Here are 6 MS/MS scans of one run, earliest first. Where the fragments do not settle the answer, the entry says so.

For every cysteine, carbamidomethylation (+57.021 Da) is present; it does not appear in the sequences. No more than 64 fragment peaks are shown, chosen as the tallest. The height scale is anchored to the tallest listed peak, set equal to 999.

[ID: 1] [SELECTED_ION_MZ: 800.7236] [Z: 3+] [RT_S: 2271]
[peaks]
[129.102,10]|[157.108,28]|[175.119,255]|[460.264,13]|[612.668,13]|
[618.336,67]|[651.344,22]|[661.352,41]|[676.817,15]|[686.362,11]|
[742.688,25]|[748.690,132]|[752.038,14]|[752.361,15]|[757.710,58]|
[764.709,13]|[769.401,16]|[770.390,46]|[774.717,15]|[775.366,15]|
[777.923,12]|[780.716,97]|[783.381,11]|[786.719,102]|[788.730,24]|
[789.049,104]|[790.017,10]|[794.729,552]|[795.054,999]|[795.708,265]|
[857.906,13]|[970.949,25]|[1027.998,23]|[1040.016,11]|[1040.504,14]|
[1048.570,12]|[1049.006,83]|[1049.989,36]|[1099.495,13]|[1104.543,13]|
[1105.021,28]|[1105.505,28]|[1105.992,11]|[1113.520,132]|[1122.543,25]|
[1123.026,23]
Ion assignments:
175.119 y1+ +R
460.264 y3+ +RE
686.362 y5+ +PE
651.344 y10++
777.923 y12++ +PR
661.352 y16+++
757.710 y18+++ +CE
1099.495 b9+
676.817 b11++ +PR
857.906 b14++ +PQH
970.949 b16++ +PE
1049.006 b17++ +R
1113.520 b18++ +E
157.108 y1-H2O+
769.401 y12-NH3++
1040.016 b17-H2O++
1040.504 b17-NH3++
1104.543 b18-H2O++
1105.021 b18-NH3++
794.729 p-H2O+++
795.054 p-NH3+++
Call: ECEEGQIPRPRPQHPERER, probability 0.60

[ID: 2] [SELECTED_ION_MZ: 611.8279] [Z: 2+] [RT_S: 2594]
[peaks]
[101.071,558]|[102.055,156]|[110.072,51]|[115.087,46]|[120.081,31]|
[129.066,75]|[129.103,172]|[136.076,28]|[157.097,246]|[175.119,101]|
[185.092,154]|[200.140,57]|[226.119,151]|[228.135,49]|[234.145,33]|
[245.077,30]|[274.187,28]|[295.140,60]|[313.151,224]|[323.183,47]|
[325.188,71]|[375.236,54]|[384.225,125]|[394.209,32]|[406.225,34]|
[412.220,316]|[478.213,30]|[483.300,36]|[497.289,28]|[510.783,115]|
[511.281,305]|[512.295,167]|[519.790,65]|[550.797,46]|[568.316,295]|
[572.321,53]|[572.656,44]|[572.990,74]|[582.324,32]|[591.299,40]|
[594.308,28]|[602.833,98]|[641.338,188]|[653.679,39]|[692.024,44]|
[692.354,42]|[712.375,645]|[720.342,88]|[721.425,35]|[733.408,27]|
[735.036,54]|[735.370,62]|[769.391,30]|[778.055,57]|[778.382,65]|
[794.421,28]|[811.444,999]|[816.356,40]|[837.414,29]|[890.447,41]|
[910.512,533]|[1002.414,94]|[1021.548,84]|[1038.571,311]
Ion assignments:
175.119 y1+ +R
274.187 y2+ +V
375.236 y3+ +T
512.295 y4+ +H
641.338 y5+ +E
712.375 y6+ +A
811.444 y7+ +V
406.225 y7++
910.512 y8+ +V
1038.571 y9+ +Q
519.790 y9++
568.316 y10++ +P
185.092 b2+ +SP
313.151 b3+ +Q
412.220 b4+ +V
582.324 b6+ +VA
794.421 y7-NH3+
1021.548 y9-NH3+
510.783 y9-H2O++
295.140 b3-H2O+
394.209 b4-H2O+
157.097 a2+
384.225 a4+
602.833 p-H2O++
200.140 internal-QV-CO
226.119 internal-PQ
228.135 internal-QV
325.188 internal-PQV
101.071 immonium Q
102.055 immonium E
110.072 immonium H
Call: SPQVVAEHTVR, probability 0.99
Mods: none
Explained intensity: 76%
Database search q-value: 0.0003
Order not fixed by the main ion series: none

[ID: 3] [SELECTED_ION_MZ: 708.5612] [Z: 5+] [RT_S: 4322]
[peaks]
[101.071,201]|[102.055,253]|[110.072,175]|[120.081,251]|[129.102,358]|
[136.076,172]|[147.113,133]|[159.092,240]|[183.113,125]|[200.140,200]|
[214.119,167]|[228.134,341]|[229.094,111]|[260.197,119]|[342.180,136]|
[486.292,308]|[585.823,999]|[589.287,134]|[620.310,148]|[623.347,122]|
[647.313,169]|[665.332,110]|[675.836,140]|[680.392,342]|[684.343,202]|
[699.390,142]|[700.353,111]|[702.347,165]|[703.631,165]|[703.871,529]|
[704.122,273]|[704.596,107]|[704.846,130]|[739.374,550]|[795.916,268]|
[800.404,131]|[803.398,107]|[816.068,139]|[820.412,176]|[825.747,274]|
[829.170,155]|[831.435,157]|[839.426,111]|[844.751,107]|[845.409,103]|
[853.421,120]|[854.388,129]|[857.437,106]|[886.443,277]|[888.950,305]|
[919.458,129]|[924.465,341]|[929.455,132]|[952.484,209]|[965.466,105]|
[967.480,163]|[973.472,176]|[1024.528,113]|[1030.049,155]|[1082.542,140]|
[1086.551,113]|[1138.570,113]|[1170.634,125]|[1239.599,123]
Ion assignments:
147.113 y1+ +K
260.197 y2+ +L
486.292 y4+ +PE
623.347 y5+ +H
952.484 y8+ +NSQ
1138.570 y9+ +W
620.310 y10++ +T
684.343 y11++ +Q
886.443 y23+++
929.455 y24+++ +E
228.134 b2+ +LN
342.180 b3+ +N
973.472 b18++
1086.551 b20++ +LI
129.102 y1-H2O+
200.140 a2+
101.071 immonium Q
102.055 immonium E
110.072 immonium H
159.092 immonium W
Call: LNNLNALEPDHRVESEGGLIQTWNSQHPELK, probability 0.90
Mods: none
Explained intensity: 31%
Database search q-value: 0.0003
Order not fixed by the main ion series: L1-N2, L4-L7, P9-G18, N24-Q26, P28-E29

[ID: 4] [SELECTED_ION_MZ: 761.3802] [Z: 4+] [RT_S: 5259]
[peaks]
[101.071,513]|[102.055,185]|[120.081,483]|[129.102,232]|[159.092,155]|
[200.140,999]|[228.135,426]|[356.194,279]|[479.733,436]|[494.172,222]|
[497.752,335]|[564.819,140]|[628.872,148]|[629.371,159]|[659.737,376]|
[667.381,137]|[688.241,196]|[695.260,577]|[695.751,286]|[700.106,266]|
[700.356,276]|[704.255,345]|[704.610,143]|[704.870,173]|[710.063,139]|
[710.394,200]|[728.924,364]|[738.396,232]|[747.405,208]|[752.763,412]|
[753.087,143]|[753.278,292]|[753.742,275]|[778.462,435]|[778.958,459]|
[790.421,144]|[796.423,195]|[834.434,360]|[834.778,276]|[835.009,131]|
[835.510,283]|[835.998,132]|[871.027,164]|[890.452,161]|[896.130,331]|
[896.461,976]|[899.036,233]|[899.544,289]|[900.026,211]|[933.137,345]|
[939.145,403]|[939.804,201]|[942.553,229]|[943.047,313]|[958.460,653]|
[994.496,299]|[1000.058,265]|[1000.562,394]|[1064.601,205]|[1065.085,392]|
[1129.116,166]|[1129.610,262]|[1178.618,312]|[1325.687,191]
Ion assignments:
564.819 y11++
628.872 y12++ +K
728.924 y14++ +TV
778.462 y15++ +V
835.009 y16++ +I
899.036 y18++ +GA
942.553 y19++ +S
1000.058 y20++ +D
1064.601 y21++ +E
710.063 y21+++
1129.116 y22++ +E
753.087 y22+++
834.434 y24+++ +N(deam)E
896.461 y26+++ +GE
939.145 y27+++ +Q
704.610 y27++++
228.135 b2+ +NL
356.194 b3+ +Q
200.140 a2+
101.071 immonium Q
102.055 immonium E
629.371 y12++ isotope
710.394 y21+++ isotope
778.958 y15++ isotope
899.544 y18++ isotope
943.047 y19++ isotope
1000.562 y20++ isotope
1129.610 y22++ isotope
Call: NLQGEN(deam)EEEDSGAIVTVKGGLRVTAPAMR, probability 0.40 or NLQGENEEEDSGAIVTVKGGLRVTAPAMR isolated at M+1, probability 0.15
A deamidated peptide is hard to tell from a heavier isotope of the unmodified one.

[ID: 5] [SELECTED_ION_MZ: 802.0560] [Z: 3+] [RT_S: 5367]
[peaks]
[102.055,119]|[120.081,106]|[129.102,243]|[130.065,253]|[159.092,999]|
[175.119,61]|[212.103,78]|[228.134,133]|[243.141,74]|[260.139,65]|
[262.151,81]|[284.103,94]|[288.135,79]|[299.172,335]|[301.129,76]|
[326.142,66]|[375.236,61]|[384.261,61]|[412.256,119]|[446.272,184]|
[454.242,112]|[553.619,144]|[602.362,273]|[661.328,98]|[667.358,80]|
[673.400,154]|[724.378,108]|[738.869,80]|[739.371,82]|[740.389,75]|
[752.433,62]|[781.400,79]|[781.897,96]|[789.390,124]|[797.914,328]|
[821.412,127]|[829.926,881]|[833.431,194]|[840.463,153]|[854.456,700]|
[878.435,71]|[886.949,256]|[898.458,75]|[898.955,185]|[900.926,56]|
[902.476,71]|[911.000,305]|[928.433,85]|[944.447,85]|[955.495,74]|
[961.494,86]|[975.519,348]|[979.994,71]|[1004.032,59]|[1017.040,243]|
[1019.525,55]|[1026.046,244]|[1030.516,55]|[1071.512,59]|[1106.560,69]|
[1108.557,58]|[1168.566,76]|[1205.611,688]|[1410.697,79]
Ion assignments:
175.119 y1+ +R
262.151 y2+ +S
661.328 y7+
789.390 y8+ +Q
902.476 y9+ +L
1106.560 y11+ +GF
738.869 y14++ +PCL
928.433 b9+
120.081 immonium F
739.371 y14++ isotope
Call: CGQVQGNLAPCLGFLQN(deam)GGAVSR, probability 0.80

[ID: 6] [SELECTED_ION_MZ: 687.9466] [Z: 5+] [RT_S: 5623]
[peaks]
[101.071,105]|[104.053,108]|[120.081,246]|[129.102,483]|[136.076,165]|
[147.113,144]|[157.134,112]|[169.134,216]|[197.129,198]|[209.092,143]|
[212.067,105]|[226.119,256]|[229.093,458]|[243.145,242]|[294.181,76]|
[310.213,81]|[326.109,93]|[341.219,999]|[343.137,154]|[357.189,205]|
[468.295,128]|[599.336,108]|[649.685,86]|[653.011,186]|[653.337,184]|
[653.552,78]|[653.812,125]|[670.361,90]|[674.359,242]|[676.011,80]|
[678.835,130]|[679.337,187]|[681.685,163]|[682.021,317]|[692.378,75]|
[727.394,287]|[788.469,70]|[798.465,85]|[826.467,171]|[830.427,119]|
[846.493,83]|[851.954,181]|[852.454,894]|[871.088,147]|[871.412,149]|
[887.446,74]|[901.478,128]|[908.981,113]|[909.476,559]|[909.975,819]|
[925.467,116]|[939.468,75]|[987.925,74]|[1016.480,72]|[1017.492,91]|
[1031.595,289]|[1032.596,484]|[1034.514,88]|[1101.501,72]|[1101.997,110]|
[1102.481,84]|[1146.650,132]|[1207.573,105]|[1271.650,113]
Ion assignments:
147.113 y1+ +K
1101.501 y18++
1207.573 y20++ +LV
468.295 b4+
599.336 b5+ +M
727.394 b6+ +Q
826.467 b7+ +V
129.102 y1-H2O+
798.465 a7+
101.071 immonium Q
104.053 immonium M
136.076 immonium Y
1101.997 y18++ isotope
Call: RTPLMQVPVLVDLN(deam)GNHLWVNCEQHYSSK, probability 0.50 or RTPLMQVPVLVDLNGN(deam)HLWVNCEQHYSSK, probability 0.10 or RTPLMQVPVLVDLNGNHLWVN(deam)CEQHYSSK, probability 0.05
The fragments leave the site open.

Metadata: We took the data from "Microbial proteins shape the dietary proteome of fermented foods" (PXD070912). Metaproteomic survey of 17 fermented foods, each analysed in triplicate, to measure how much microbial protein contributes to the food proteome. This subset holds three tempeh runs. Experimental condition: material: tempeh; extract: SDS lysate, S-Trap tryptic peptides. For digestion, trypsin was used. Instrument: Orbitrap Exploris 480, HCD.